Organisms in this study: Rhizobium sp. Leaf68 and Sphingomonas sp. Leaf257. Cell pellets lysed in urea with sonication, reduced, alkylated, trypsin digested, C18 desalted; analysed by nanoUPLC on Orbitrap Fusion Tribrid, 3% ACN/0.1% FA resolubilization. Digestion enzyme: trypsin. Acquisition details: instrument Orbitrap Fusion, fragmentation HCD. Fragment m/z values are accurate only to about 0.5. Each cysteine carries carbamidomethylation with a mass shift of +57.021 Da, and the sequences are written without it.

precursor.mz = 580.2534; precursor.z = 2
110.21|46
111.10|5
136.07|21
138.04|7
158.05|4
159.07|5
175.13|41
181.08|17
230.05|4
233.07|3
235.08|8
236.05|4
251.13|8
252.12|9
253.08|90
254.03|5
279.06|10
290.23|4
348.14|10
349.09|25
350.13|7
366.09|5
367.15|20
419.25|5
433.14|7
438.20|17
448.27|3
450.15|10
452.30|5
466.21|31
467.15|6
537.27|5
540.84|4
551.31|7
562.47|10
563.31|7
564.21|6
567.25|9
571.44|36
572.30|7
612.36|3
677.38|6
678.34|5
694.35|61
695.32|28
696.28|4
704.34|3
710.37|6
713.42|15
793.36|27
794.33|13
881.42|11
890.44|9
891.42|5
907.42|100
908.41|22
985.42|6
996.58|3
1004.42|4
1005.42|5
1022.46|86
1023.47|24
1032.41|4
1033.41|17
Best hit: HDNVIMCDR - confident
Modifications: only the fixed ones
Monoisotopic mass: 1158.4910 Da
Share of listed intensity explained: 72%
Order taken from the database: I5-M6
Peak annotations:
| m/z | ion |
|---|---|
| 158.05 | y1-NH3 |
| 175.13 | y1 |
| 235.08 | b2-H2O |
| 253.08 | b2 |
| 290.23 | y2 |
| 348.14 | y5++ |
| 349.09 | b3-H2O |
| 367.15 | b3 |
| 433.14 | y3-NH3 |
| 438.20 | a4 |
| 448.27 | b4-H2O |
| 450.15 | y3 |
| 466.21 | b4 |
| 467.15 | b4 M+1 |
| 551.31 | a5 |
| 571.44 | precursor-H2O++ |
| 677.38 | y5-NH3 |
| 694.35 | y5 |
| 695.32 | y5 M+1 |
| 710.37 | b6 |
| 793.36 | y6 |
| 794.33 | y6 M+1 |
| 890.44 | y7-NH3 |
| 891.42 | y7-NH3 M+1 |
| 907.42 | y7 |
| 908.41 | y7 M+1 |
| 985.42 | b8 |
| 1004.42 | y8-H2O |
| 1005.42 | y8-NH3 |
| 1022.46 | y8 |
| 1023.47 | y8 M+1 |